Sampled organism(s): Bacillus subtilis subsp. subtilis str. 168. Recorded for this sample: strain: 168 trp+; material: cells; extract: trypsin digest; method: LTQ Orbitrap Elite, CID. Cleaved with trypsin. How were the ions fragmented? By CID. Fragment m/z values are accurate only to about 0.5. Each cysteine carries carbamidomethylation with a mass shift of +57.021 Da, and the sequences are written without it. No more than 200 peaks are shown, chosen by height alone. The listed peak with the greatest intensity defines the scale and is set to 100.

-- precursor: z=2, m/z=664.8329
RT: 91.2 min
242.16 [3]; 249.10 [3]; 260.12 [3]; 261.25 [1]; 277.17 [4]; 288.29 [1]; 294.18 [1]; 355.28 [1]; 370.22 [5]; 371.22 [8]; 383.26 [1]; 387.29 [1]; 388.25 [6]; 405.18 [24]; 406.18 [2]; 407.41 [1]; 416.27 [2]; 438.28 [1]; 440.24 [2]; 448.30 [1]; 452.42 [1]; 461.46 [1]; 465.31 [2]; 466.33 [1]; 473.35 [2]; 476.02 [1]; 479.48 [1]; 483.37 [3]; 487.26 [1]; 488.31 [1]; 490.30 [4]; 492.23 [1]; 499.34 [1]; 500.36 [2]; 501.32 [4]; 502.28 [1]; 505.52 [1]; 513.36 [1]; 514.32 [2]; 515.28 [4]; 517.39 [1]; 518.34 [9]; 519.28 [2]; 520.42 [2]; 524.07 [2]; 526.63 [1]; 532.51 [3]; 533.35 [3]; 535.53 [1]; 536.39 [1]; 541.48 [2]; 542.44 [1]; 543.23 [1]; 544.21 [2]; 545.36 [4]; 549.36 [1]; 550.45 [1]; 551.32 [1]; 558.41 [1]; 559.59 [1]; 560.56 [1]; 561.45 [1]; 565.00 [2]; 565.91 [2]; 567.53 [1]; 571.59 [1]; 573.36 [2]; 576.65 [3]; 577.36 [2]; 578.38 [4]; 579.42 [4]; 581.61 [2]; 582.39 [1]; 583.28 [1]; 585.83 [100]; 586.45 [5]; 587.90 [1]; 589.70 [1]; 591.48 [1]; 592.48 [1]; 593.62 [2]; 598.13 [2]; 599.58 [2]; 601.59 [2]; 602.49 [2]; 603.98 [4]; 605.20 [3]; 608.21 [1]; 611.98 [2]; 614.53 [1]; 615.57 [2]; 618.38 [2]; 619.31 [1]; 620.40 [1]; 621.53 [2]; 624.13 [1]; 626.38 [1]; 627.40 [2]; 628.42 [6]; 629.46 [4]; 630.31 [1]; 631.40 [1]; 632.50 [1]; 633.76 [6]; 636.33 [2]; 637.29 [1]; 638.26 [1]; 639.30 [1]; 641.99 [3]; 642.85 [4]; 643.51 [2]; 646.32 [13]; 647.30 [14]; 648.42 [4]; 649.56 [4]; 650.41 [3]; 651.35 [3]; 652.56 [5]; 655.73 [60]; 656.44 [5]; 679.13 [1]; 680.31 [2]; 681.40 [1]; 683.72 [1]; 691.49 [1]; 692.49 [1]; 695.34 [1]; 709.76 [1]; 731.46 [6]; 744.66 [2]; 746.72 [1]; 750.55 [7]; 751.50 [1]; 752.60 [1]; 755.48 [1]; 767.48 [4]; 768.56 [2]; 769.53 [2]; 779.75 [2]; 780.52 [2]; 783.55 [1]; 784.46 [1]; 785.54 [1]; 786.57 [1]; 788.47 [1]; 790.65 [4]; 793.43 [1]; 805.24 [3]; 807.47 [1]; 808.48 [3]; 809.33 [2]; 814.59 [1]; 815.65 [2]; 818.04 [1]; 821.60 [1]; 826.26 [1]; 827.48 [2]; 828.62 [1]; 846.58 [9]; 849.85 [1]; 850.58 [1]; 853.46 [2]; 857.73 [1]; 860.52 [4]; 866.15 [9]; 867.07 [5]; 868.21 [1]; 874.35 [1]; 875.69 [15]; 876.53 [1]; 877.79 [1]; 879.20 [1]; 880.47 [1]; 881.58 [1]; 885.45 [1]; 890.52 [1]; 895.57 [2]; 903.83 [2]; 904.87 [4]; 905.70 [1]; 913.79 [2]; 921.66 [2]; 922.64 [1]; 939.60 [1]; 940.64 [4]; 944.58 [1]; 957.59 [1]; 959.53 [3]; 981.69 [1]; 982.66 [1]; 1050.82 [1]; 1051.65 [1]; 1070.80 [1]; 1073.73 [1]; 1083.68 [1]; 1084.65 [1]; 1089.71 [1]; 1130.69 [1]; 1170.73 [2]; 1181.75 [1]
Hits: {"GTPNLDWEGLAR": "99%"}
Formula: C58H89N17O19; Theoretical neutral mass: 1327.6521 Da; Bonds covered: 6 of 11; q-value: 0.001; From protein: Uroporphyrinogen-III C-methyltransferase (nasF, P42437); Residues: 155-166; Neutral mass: 1327.651 Da; Stretches of unproven order: G1-T2, P3-N4, G9-R12
Annotation: 416.27 y4 | 545.36 y5 | 731.46 y6 | 846.58 y7 | 959.53 y8 | 1170.73 y10 | 585.83 y10 2+ | 370.22 b4 | 483.37 b5 | 465.31 b5-H2O | 767.48 b7-NH3 | 655.73 prec-H2O 2+ | 768.56 b7-NH3 M+1